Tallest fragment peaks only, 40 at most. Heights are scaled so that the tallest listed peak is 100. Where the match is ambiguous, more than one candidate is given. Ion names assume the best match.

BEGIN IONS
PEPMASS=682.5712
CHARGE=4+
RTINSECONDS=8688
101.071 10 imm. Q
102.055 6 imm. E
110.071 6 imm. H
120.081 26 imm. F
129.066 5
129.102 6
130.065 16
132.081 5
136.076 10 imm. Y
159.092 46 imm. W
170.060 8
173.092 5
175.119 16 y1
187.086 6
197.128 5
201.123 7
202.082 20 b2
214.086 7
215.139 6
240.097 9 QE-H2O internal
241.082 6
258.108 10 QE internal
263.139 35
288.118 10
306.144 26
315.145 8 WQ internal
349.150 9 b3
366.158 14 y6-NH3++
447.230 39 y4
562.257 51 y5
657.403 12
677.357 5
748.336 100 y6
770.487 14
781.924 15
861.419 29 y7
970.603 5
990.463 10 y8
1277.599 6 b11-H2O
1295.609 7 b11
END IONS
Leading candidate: SNFM(+15.99)SYLIHSVWQQEIWDSNAR - very likely
Chemical formula: C122H175N33O37S; Calculated monoisotopic mass: 2726.2547 Da; Cleavages seen: 9 of 21; Precursor neutral mass: 2726.256 Da; Order taken from the database: S1-N2, M4-V11, W12-Q14, S19-A21

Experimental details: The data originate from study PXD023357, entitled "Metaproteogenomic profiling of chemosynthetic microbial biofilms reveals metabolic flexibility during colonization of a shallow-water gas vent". The sample: organism: microbial mat metagenome (Epsilon- and Gammaproteobacteria); material: filamentous microbial biofilm; setting: shallow-water marine gas vent, about 3 m depth; extract: total protein, Laemmli buffer and urea, in-gel trypsin digest; method: label-free nanoLC-MS/MS, C18, Q Exactive HF, data-dependent acquisition. The protease here was trypsin.